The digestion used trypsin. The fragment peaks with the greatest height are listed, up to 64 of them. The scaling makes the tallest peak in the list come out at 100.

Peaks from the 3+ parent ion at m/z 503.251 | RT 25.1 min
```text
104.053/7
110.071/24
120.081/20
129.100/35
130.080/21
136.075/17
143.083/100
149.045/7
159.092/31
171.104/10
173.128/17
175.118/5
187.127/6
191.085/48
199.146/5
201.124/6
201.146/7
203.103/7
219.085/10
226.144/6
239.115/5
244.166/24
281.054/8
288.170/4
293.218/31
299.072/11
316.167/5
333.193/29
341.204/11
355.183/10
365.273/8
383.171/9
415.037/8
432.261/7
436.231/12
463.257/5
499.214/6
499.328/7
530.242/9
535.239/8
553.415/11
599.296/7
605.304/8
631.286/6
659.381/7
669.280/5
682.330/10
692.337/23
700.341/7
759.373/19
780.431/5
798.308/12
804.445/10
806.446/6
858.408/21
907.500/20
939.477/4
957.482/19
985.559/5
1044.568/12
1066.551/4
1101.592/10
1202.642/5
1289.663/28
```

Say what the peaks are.
ion	m/z
y2 +WK	333.193
y3 +V	432.261
y5 +QV	659.381
y7 +FT	907.500
y8 +H	1044.568
y9 +G	1101.592
y10 +T	1202.642
y11 +S	1289.663
y2-NH3	316.167
b10-NH3^2+	530.242
a2	191.085
internal STGH	383.171
imm(M)	104.053
imm(H)	110.071
imm(F)	120.081
imm(W)	159.092

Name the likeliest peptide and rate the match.
* SMSTGHFTQVVWK (99%)